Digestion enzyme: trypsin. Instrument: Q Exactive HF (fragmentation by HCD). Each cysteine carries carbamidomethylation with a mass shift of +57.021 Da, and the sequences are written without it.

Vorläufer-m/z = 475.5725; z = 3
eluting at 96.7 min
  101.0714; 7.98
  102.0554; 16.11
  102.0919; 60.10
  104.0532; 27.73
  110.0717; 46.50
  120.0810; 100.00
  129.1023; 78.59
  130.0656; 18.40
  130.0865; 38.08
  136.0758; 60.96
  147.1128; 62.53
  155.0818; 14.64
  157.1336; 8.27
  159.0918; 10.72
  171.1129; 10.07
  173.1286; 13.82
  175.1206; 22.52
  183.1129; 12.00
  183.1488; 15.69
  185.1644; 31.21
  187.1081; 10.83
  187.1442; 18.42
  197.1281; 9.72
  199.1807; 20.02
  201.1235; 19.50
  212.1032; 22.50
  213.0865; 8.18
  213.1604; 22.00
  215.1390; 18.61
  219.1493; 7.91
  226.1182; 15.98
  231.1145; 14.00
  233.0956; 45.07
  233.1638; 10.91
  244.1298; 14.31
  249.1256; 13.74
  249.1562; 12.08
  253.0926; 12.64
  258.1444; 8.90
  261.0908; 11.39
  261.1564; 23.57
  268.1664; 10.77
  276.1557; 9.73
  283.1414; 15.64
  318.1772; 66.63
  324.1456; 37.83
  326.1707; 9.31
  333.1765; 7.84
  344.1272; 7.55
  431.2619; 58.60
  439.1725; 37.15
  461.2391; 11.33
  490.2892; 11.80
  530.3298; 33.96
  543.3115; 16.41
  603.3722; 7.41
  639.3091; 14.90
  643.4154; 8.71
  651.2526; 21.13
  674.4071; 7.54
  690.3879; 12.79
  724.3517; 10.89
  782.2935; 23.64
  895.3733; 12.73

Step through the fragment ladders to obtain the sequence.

Precursor m/z 475.5725 at 3+ works out to 1423.696 Da neutral mass.

From a start of water plus a proton (19.018), the y ions read from the C-terminal end:
y1 147.1128: +128.0950 = K
y2 261.1564: +114.0436 = N
y3 318.1772: +57.0208 = G
y4 431.2619: +113.0847 = L/I
y5 530.3298: +99.0679 = V
y6 643.4154: +113.0856 = L/I
From the last y ion to the intact peptide (MH+): 781.29 = an open gap

b series, N-terminal end first, starting from the mass of a proton (1.007):
b2 324.1456: +323.1383 = tentatively H + W, order unknown
b3 439.1725: +115.0269 = D
b5 651.2526: +212.0801 = tentatively D + P, order unknown
b6 782.2935: +131.0409 = M
b7 895.3733: +113.0798 = L/I

These steps get as far as <323.1383>D<212.0801>MLVLGNK, leaving the gaps open. I and L are not distinguished.

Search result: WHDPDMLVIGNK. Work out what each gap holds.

323.1383 = WH (calculated 323.138)
212.0801 = PD (calculated 212.080)
The whole peptide comes to 1423.692 Da, against 1423.696 measured.

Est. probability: 99%
Peak identities:
147.1128  y(1)
261.1564  y(2)
318.1772  y(3)
431.2619  y(4)
530.3298  y(5)
643.4154  y(6)
324.1456  b(2)
439.1725  b(3)
651.2526  b(5)
782.2935  b(6)
895.3733  b(7)
129.1023  y(1)-18
130.0865  y(1)-17
244.1298  y(2)-17
344.1272  internal-PDM
104.0532  imm M
110.0717  imm H
159.0918  imm W